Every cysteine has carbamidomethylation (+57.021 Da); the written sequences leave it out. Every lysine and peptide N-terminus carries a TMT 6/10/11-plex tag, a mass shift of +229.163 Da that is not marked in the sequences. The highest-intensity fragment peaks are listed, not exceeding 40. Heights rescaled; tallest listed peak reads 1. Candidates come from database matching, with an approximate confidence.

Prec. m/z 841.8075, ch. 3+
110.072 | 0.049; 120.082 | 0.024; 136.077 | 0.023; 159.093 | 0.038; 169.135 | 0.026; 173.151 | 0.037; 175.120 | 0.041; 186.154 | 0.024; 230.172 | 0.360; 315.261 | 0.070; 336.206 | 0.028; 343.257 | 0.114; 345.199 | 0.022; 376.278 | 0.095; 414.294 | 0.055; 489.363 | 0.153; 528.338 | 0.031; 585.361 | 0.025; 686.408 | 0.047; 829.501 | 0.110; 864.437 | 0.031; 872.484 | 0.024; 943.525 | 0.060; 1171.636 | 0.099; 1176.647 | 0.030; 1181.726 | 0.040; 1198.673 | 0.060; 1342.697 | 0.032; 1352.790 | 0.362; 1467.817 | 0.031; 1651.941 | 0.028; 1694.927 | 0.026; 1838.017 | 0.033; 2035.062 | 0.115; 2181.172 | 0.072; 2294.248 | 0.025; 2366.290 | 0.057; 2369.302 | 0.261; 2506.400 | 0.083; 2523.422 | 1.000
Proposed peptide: LANGTWAIDGNPVRPQDIK
Confidence: 0.99
Mods: only the fixed ones; Cleavages seen: 13 of 18; Taxon: Cupriavidus necator; Stretches of unproven order: G10-N11, P12-R14, P15-D17
Peak labels:
- y1, 376.278
- y2, 489.363
- y5, 829.501
- y8, 1181.726
- y10, 1352.790
- y11, 1467.817
- y13, 1651.941
- y14, 1838.017
- y18, 2181.172
- b1, 343.257
- b2, 414.294
- b3, 528.338
- b4, 585.361
- b5, 686.408
- b6, 872.484
- b7, 943.525
- b9, 1171.636
- b11, 1342.697
- b14, 1694.927
- b17, 2035.062
- a1, 315.261
- precursor, 2523.422
- Imm-W, 159.093
- cleaved tag, 230.172

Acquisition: The sample was taken from Cupriavidus necator H16. Conditions of this sample: strain: H16; material: cells. Digestion: trypsin. Recorded on Q Exactive. Fragment peaks have been charge-reduced to 1+ wherever their charge could be determined.